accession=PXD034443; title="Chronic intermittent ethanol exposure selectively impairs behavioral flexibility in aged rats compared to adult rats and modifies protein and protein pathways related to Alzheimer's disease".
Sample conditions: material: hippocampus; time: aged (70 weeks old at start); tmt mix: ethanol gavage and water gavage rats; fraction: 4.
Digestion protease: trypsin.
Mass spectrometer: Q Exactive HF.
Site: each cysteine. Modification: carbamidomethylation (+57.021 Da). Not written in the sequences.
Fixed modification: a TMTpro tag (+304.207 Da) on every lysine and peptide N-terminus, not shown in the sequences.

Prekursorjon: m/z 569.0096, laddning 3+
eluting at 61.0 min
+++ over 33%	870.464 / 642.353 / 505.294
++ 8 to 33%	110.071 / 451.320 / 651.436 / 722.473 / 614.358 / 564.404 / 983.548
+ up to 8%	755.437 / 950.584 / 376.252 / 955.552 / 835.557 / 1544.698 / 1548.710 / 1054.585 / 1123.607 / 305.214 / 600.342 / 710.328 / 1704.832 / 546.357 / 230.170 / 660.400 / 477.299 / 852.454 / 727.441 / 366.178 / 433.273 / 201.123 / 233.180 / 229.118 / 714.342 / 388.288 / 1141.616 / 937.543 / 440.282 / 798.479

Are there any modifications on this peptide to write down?
No, none.

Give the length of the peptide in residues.
10 residues long.

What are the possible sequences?
AEHLDLASLK (firm, 99%)

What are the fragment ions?
y1: 451.320
y2: 564.404
y3: 651.436
y4: 722.473
y5: 835.557
y6: 950.584
b1: 376.252
b2: 505.294
b3: 642.353
b4: 755.437
b5: 870.464
b6: 983.548
b7: 1054.585
b8: 1141.616
b5-H2O: 852.454
b8-H2O: 1123.607
a2: 477.299
a3: 614.358
a4: 727.441
a6: 955.552
SL internal: 201.123
LD internal: 229.118
HLD internal: 366.178
imm(H): 110.071
tag ion: 305.214

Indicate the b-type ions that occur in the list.
b1, b2, b3, b4, b5, b6, b7 and b8.

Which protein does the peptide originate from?
Retinol dehydrogenase 13 (ENSRNOG00000062480, A0A8I6AG15), residues 93 to 102; the same sequence is also encoded elsewhere (other genes: 1).